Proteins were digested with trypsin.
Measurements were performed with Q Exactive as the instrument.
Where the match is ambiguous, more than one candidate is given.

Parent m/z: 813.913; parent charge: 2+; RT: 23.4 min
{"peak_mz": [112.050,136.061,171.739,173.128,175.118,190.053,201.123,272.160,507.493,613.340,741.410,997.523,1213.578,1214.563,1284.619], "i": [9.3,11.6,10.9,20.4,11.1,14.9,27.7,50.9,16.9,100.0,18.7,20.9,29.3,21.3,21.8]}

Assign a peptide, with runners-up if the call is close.
#1 SLAAASEQQQPQAAAR 99%

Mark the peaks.
y(6) 613.340
b(3) 272.160
y(11) 1213.578
b(2) 201.123
y(12) 1284.619
y(9) 997.523
a(2) 173.128
y(7) 741.410
y(1) 175.118

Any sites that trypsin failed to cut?
Missed cleavages: none.

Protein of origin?
Sister chromatid cohesion protein (PANT1444_LOCUS21851, A0A7S0I694), residues 154 to 169.

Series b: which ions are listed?
b2 and b3.